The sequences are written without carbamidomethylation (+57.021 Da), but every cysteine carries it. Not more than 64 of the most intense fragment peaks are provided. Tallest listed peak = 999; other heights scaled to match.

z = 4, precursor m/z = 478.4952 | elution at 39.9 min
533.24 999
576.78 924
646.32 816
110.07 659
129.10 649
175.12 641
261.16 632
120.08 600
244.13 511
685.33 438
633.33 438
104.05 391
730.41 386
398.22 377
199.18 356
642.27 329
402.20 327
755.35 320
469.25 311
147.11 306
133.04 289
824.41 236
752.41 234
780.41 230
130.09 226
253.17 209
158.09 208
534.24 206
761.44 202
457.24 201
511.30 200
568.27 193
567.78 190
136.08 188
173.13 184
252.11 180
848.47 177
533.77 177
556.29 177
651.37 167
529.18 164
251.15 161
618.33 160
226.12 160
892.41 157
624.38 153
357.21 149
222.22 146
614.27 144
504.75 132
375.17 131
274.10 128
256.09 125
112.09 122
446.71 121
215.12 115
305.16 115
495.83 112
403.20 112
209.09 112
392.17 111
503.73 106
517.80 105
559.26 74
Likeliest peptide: KDSAMLLSGCSHLLHNK
Reliability: firm
Molecular formula: C80H135N25O25S2
Calculated monoisotopic mass: 1909.9502 Da
Error: +0.8 ppm
Matched intensity: 55%
Bonds covered: 13 of 16
Source protein: UDP-glucuronosyltransferase 1A1 (UGT1A1, P22309)
Fragment annotation:
m/z 104.05: imm. M
m/z 110.07: imm. H
m/z 129.10: y1-H2O
m/z 130.09: y1-NH3
m/z 133.04: imm. C(cam)
m/z 147.11: y1
m/z 226.12: b2-H2O
m/z 244.13: b2
m/z 251.15: internal HL
m/z 252.11: internal HN
m/z 256.09: internal DSA-H2O
m/z 261.16: y2
m/z 274.10: internal DSA
m/z 398.22: y3
m/z 402.20: b4
m/z 504.75: y8^2+
m/z 511.30: y4
m/z 533.24: b5
m/z 567.78: y10-H2O^2+
m/z 568.27: y10-NH3^2+
m/z 576.78: y10^2+
m/z 618.33: a6
m/z 624.38: y5
m/z 633.33: y11^2+
m/z 646.32: b6
m/z 761.44: y6
m/z 848.47: y7

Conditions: The analysed material came from Homo sapiens. Sample details: material: liver tissue; method: LC-MS/MS, Q Exactive HF. Protein cleavage by trypsin. Frag. method: HCD.